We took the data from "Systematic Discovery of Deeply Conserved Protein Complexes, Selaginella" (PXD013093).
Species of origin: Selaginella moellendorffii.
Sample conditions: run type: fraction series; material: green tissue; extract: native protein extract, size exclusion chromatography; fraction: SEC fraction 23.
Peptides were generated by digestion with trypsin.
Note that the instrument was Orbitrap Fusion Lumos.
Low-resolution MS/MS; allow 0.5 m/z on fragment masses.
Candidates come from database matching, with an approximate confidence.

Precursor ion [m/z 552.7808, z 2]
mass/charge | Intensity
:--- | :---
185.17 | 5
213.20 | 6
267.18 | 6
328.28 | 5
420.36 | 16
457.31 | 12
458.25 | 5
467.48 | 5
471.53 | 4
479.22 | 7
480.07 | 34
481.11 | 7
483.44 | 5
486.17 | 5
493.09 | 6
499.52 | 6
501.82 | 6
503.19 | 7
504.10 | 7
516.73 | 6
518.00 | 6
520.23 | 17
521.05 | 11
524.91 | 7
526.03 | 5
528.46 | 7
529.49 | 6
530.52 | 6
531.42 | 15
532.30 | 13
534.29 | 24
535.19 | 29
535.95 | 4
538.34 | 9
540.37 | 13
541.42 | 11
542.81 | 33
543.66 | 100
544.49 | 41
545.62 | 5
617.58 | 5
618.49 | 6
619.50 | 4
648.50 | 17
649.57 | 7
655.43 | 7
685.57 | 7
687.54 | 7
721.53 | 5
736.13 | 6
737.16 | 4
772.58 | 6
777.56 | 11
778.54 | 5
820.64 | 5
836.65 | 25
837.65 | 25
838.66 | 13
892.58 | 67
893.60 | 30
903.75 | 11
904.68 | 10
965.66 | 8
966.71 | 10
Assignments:
420.36 → y4+
648.50 → y6+ +VE
777.56 → y7+ +E
892.58 → y8+ +D
328.28 → b3+ +VLD
457.31 → b4+ +E
685.57 → b6+ +VE
772.58 → b7+ +S
531.42 → y5-H2O+
538.34 → b5-H2O+
528.46 → a5+
543.66 → parent-H2O++
458.25 → b4+ iso1
649.57 → y6+ iso1
778.54 → y7+ iso1
893.60 → y8+ iso1
Best match: VLDEVESSAR (secure, 99%)
Modifications: none; Chemical formula: C45H77N13O19; Calculated monoisotopic mass: 1103.5459 Da; Backbone bonds with an ion: 5 of 9; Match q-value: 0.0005; Precursor neutral mass: 1103.547 Da; Residues the ladder does not order: V1-L2, V5-E6, S8-R10